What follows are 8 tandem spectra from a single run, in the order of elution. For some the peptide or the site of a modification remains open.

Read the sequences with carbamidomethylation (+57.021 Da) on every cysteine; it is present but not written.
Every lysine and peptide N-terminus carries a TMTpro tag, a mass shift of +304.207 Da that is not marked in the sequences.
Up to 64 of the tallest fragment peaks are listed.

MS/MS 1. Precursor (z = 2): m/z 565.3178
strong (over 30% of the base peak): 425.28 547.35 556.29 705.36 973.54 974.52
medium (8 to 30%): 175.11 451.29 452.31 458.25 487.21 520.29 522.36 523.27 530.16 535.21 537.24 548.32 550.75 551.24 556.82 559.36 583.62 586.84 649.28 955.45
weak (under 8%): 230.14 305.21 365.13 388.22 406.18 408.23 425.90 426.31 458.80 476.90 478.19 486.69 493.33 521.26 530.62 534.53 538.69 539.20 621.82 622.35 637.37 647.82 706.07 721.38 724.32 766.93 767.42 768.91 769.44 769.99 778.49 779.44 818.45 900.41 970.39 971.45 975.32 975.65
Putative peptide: TSPDLHR, 95%
Explained peaks:
175.11: y1
406.18: b1
408.23: y3-NH3
425.28: y3
493.33: b2
522.36: y4-H2O
523.27: y4-NH3
556.29: p-H2O++
637.37: y5
705.36: b4
724.32: y6
818.45: b5
955.45: b6

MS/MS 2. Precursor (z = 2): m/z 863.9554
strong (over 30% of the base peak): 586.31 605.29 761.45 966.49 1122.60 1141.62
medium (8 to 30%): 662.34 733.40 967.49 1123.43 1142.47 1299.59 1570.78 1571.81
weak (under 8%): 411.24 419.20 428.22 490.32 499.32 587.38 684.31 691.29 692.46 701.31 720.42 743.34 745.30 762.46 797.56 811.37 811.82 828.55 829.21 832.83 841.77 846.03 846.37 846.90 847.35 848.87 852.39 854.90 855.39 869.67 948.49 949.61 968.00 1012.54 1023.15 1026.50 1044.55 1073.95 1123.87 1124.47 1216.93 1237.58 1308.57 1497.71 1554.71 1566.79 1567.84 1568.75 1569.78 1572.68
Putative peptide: NADGVPPADSAPVGR, 99%
Explained peaks:
411.24: y4-NH3
419.20: b1
428.22: y4
490.32: b2
499.32: y5
586.31: y6
605.29: b3
662.34: b4
684.31: y7-NH3
701.31: y7
733.40: a5
743.34: b5-H2O
761.45: b5
762.46: b5 isotope
852.39: y9-NH3
854.90: p-H2O++
948.49: y10-H2O
966.49: y10
967.49: y10 isotope
1026.50: b8
1122.60: y12
1123.43: y12 isotope
1141.62: b9
1142.47: b9 isotope
1237.58: y13
1299.59: b11
1308.57: y14

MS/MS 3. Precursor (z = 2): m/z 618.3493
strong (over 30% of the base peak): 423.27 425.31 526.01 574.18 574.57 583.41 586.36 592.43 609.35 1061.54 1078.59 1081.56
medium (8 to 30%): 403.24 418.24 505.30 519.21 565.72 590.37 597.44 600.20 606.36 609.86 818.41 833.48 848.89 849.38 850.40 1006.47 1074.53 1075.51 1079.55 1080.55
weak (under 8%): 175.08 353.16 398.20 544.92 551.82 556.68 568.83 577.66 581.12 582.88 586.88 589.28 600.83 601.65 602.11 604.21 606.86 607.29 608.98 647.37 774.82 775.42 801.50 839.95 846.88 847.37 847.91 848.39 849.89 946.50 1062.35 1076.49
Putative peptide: LTQGELDR, 85%
Explained peaks:
175.08: y1
403.24: y3
418.24: b1
519.21: b2
589.28: y5
609.35: p-H2O++
647.37: b3
801.50: y7-NH3
818.41: y7
833.48: b5
946.50: b6
1061.54: b7
1062.35: b7 isotope

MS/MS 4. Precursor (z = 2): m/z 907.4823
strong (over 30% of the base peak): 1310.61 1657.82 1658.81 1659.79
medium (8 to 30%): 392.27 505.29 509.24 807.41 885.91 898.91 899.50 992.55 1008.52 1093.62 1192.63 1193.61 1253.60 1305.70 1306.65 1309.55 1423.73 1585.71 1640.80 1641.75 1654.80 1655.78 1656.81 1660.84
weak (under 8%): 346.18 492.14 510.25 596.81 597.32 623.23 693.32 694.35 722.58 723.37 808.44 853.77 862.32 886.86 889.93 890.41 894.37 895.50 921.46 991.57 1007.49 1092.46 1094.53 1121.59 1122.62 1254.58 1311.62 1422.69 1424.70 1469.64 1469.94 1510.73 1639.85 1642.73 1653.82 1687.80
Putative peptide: SLGCTALNALYGNR, 90%
Explained peaks:
346.18: y3
392.27: b1
492.14: y4-NH3
505.29: b2
509.24: y4
510.25: y4 isotope
693.32: y6
694.35: a4
807.41: y7
808.44: y7 isotope
894.37: b6
991.57: y9
1007.49: b7
1092.46: y10
1093.62: a8
1121.59: b8
1192.63: b9
1305.70: b10
1309.55: y12
1422.69: y13
1639.85: b13

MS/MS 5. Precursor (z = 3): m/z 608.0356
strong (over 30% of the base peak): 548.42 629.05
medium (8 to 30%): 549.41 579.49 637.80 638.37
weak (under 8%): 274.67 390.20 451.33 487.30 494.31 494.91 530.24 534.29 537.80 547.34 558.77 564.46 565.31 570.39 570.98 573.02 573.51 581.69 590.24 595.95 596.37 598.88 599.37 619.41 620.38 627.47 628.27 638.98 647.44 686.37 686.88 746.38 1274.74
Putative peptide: DLGGLNLSTVPK, 90%
Explained peaks:
274.67: y2++
451.33: y1
494.31: b7++
548.42: y2
549.41: y2 isotope
579.49: b9-H2O++ or y8-H2O++
590.24: b3
629.05: b10-H2O++
637.80: b10++
1274.74: b10

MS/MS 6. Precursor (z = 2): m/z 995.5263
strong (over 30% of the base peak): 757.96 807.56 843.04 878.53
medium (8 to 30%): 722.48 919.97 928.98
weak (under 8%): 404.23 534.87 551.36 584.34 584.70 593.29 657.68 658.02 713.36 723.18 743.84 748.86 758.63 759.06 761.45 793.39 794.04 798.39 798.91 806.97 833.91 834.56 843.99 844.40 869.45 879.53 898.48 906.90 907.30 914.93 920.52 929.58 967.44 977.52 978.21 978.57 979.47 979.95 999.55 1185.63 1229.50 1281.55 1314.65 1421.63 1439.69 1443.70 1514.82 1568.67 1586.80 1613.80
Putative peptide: VFPIHTSVEEAVAATD, 95%
Explained peaks:
404.23: b1
551.36: b2
722.48: b10++
757.96: b11++
761.45: b4
794.04: y15++
807.56: b12++
843.04: b13++
878.53: b14++
898.48: b5
919.97: b15-H2O++
928.98: b15++
999.55: b6
1185.63: b8
1314.65: b9
1421.63: y14-H2O
1439.69: y14
1443.70: b10
1514.82: b11
1568.67: y15-H2O
1586.80: y15
1613.80: b12

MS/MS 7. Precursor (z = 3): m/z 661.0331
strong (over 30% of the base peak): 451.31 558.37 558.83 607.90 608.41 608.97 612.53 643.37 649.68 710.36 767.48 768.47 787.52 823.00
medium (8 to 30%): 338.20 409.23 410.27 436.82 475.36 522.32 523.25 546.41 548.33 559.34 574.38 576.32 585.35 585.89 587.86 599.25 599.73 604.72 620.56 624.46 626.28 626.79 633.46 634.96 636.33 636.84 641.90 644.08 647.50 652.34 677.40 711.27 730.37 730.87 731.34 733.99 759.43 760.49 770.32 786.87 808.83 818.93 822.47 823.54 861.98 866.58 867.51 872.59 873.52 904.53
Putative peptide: AVVGQLNEVGGMLAYR, 99%
Explained peaks:
338.20: y2
409.23: y3
475.36: b2
522.32: y4
546.41: a3 or y10-H2O++
558.37: b8++
574.38: b3
607.90: b9++
636.33: b10++ or y5-NH3
710.36: y6
711.27: y6 isotope
730.37: b12++
759.43: b5
760.49: b5 isotope
767.48: y7
768.47: y7 isotope
822.47: b14++
872.59: b6

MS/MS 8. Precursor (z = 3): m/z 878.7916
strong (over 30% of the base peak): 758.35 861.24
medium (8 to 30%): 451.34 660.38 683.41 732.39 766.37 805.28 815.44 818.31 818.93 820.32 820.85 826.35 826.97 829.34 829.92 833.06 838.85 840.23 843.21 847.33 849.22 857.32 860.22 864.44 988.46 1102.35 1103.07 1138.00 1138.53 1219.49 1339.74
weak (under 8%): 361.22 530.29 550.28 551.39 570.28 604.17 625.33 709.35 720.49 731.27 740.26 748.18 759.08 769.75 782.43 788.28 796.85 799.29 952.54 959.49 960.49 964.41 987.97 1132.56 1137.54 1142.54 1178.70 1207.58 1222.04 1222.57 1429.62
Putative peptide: AEVPDADVEFGQLDLADLASVR, 60%
Explained peaks:
361.22: y3
604.17: b3
660.38: y6
683.41: b4-H2O
731.27: y7
758.35: y14-H2O++
829.34: b13-H2O++
838.85: b13++
952.54: b15++
959.49: y9
960.49: y9 isotope
988.46: b16++
1102.35: b18++
1138.00: b19++

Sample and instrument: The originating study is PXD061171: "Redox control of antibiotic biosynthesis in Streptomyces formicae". organism=Streptomyces formicae. Sample conditions: material: whole-cell biomass; medium: SFM agar; time: 5 days growth. Proteins were digested with trypsin. Instrument: Orbitrap Eclipse (fragmentation by CID). Fragment m/z values are accurate only to about 0.5.